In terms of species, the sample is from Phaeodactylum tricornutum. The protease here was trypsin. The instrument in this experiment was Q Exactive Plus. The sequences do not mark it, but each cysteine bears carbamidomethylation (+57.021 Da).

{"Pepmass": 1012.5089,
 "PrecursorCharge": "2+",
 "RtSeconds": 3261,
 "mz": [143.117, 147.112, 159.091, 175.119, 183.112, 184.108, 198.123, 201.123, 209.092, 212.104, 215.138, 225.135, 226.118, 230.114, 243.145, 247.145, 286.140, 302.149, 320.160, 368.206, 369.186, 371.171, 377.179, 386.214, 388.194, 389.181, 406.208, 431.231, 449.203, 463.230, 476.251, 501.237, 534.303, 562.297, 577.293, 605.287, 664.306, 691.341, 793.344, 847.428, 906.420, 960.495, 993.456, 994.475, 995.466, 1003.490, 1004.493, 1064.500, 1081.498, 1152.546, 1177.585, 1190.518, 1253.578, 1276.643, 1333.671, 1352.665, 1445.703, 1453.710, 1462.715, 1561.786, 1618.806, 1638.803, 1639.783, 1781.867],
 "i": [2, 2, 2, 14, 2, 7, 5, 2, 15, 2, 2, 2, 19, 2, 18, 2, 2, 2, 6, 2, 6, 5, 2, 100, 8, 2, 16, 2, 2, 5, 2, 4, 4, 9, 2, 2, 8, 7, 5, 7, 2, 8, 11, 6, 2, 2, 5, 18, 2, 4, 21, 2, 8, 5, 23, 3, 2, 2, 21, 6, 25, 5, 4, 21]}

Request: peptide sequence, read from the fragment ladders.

The precursor at m/z 1012.5089 with charge 2+ has a neutral mass of 2023.003 Da.

y ions: C-terminus first, starting mass water plus a proton (19.018):
y1 175.119: +156.101 = R
y3 386.214: +211.095 = a gap, perhaps N + P
y4 501.237: +115.023 = D
y5 664.306: +163.069 = Y
y6 793.344: +129.038 = E
y7 906.420: +113.076 = L/I
y8 993.456: +87.036 = S
y9 1064.500: +71.044 = A
y10 1177.585: +113.085 = L/I
y11 1276.643: +99.058 = V
y12 1333.671: +57.028 = G
y13 1462.715: +129.044 = E
y14 1561.786: +99.071 = V
y15 1618.806: +57.020 = G
y16 1781.867: +163.061 = Y
From the last y ion up to MH+: 242.14 = a gap, perhaps E + L/I, or K + N

The b-ion series, read from the N-terminus, with a start of 1.007 (one proton):
b2 243.145: +242.138 = a gap, perhaps E + L/I, or K + N
b3 406.208: +163.063 = Y
b4 463.230: +57.022 = G
b5 562.297: +99.067 = V
b6 691.341: +129.044 = E
b? 847.428: +156.087 = a gap, perhaps R, or G + V
b? 1638.803: +791.375 = a gap (residues unknown)
Mass difference, last b ion to MH+ minus H2O: 367.20 = a gap (residues unknown)

These steps get as far as [242.138 Da]YGVEGVLASLEYD[211.095 Da]R, leaving the gaps open. L = Leu or Ile.

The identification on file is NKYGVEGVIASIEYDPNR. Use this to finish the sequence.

Gap 242.138 -> NK (242.138)
Gap 211.095 -> PN (211.096)
Calculated mass 2023.001 Da; observed 2023.003 Da.

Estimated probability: 99%
Peak assignments: {"175.119": "y(1)", "183.112": "internal SI-H2O", "184.108": "internal PN-CO", "201.123": "internal SI", "212.104": "internal PN", "225.135": "b(2)-H2O", "226.118": "b(2)-NH3", "243.145": "b(2)", "286.140": "internal GVE", "320.160": "internal YGV", "368.206": "y(3)-H2O", "369.186": "y(3)-NH3", "386.214": "y(3)", "388.194": "b(3)-H2O", "389.181": "b(3)-NH3", "406.208": "b(3)", "449.203": "internal YGVE", "463.230": "b(4)", "501.237": "y(4)", "534.303": "a(5)", "562.297": "b(5)", "664.306": "y(5)", "691.341": "b(6)", "793.344": "y(6)", "847.428": "b(8)", "906.420": "y(7)", "993.456": "y(8)", "1003.490": "precursor-H2O++", "1064.500": "y(9)", "1177.585": "y(10)", "1276.643": "y(11)", "1333.671": "y(12)", "1445.703": "y(13)-NH3", "1462.715": "y(13)", "1561.786": "y(14)", "1618.806": "y(15)", "1638.803": "b(15)", "1781.867": "y(16)"}